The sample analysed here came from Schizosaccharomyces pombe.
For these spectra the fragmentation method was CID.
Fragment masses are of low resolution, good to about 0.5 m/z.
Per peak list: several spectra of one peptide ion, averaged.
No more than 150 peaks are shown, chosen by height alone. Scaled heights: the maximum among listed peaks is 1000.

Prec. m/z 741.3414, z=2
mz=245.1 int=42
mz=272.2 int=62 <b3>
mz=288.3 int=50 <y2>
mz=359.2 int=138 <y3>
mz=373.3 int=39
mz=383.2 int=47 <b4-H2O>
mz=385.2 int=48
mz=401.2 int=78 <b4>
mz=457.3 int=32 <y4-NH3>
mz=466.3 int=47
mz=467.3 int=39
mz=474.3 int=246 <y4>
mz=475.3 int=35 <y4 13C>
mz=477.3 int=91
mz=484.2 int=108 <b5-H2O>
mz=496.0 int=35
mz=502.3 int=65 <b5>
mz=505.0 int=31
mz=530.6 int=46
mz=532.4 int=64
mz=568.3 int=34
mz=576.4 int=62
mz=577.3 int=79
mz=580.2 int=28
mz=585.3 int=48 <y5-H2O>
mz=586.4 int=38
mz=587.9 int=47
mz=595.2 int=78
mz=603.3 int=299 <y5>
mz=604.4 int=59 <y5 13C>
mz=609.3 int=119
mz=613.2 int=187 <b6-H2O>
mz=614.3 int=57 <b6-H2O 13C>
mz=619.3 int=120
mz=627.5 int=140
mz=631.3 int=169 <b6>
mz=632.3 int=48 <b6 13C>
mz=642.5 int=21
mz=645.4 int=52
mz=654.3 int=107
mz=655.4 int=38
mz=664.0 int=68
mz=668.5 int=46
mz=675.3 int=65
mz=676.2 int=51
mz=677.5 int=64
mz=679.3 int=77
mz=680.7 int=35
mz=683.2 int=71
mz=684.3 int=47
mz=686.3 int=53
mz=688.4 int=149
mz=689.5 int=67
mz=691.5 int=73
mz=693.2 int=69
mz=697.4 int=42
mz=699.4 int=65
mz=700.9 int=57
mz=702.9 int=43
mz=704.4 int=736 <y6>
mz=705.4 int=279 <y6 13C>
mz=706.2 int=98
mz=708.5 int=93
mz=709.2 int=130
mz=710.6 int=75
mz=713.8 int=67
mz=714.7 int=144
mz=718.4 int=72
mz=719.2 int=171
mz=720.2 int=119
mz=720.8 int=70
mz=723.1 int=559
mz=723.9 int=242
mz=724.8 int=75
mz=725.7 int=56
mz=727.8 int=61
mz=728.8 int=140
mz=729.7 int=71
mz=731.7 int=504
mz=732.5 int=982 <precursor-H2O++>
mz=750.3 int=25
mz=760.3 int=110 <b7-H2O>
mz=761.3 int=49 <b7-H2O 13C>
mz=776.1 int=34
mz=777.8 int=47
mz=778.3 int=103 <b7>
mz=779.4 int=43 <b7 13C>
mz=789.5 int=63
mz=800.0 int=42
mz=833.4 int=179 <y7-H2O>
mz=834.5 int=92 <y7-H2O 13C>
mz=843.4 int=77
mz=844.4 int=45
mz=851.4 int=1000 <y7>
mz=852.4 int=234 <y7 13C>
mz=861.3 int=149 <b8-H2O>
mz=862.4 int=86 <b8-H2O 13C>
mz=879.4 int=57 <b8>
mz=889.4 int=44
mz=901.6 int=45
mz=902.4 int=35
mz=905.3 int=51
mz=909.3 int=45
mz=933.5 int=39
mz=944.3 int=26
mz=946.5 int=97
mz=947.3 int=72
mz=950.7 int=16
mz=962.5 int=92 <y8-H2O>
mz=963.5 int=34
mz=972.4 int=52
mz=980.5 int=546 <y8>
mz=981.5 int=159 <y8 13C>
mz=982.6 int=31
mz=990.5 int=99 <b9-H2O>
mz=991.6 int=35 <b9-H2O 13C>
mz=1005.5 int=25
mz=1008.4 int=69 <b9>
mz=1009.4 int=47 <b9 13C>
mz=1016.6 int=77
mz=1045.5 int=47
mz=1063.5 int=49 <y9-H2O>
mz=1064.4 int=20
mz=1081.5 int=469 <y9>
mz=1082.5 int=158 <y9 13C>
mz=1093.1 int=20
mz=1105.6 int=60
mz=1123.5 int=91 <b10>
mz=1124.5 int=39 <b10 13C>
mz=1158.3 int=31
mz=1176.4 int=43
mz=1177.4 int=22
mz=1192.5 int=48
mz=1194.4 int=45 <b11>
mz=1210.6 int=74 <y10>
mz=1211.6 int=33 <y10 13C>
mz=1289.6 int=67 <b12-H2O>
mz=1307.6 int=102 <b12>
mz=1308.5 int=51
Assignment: VGDETEFTEDALR [99%]
PTMs: none; Bonds covered: 10 of 12; Protein: Cell wall integrity protein scw1 (scw1, O74452); Protein positions: 21-33; Organism: Schizosaccharomyces pombe